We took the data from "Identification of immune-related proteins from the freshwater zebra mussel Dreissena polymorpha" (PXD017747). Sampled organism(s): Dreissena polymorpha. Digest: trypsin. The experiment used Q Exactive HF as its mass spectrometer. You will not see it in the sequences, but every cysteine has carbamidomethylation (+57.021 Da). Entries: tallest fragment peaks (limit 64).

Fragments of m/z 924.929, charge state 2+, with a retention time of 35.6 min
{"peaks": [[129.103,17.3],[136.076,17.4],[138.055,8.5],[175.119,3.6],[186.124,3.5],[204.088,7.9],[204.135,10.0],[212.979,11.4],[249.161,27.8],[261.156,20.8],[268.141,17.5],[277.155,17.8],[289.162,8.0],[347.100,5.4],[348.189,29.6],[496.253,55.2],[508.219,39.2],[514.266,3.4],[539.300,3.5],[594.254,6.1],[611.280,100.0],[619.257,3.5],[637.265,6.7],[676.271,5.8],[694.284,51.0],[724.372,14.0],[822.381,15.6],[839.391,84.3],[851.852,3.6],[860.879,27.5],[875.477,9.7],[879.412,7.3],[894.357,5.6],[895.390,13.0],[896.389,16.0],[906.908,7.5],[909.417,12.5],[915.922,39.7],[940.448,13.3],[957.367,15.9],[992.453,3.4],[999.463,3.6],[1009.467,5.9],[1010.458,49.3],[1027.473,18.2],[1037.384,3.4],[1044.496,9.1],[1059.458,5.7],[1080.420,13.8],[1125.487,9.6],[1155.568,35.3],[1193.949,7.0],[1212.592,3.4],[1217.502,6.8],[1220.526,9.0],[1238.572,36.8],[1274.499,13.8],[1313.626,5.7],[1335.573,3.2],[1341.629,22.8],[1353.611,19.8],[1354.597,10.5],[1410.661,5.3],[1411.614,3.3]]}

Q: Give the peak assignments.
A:
y2 204.135
y3 261.156
y4 348.189
y5 508.219
y6 637.265
y7 694.284
y8 822.381
y9 909.417
y10 1010.458
y11 1125.487
y12 1238.572
y13 1353.611
b2 268.141
b4 496.253
b5 611.280
b7 839.391
b8 940.448
b9 1027.473
b10 1155.568
b11 1212.592
b12 1341.629
y1-H2O 129.103
y2-H2O 186.124
y6-H2O 619.257
y7-H2O 676.271
y10-H2O 992.453
b5-NH3 594.254
b9-H2O 1009.467
precursor-H2O²⁺ 915.922
GEC internal 347.100

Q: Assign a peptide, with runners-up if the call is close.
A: [Gln->pyro-Glu]-QRLDDLDTSKGECSGGK
Match confidence: probable

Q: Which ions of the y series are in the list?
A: y2, y3, y4, y5, y6, y7, y8, y9, y10, y11, y12 and y13.

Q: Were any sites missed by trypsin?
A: missed=2; after R2 and K10.